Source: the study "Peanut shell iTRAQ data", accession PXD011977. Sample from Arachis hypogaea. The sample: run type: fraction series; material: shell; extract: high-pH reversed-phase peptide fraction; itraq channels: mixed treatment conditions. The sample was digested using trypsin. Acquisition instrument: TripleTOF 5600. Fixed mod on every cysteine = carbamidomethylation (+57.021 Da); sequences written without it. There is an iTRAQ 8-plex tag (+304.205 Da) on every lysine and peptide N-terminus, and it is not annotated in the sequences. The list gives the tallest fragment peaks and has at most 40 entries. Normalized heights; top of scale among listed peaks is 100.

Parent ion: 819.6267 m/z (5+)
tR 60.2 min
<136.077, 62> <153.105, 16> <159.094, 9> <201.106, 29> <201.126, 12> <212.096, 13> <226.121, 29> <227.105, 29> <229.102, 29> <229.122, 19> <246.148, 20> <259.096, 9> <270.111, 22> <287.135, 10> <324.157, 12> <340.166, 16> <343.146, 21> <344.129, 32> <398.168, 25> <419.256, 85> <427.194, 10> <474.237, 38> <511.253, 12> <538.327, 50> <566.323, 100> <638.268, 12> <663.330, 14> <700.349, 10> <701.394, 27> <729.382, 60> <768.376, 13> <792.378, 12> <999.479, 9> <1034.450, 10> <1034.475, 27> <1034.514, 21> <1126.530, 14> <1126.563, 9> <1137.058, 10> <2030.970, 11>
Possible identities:
1. NFYPGDQLPLWHEELEPQNSLLDILGAPEPMNI (confidence 0.90)
Modifications: only the fixed ones | Elemental formula: C180[13C]7H281N44[15N]O56S | Monoisotopic mass: 4093.0450 Da | Mass error: +12.7 ppm | Share of listed intensity explained: 66% | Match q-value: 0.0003 | Protein: Proteasome subunit beta (Ahy_A10g048019, A0A445B427) | Residues: 219-251 | Precursor neutral mass: 4093.097 Da
Identified fragments: 136.077 Imm-Y; 159.094 Imm-W; 201.106 int. PM-CO; 229.102 int. PM; 229.122 y2-NH3; 246.148 y2; 324.157 int. PEP; 343.146 int. PMN; 398.168 int. PGDQ; 419.256 b1; 427.194 int. PQNS; 474.237 y4; 511.253 int. PGDQL; 538.327 a2; 566.323 b2; 701.394 a3; 729.382 b3; 1126.563 b7; 1137.058 b16++; 2030.970 b14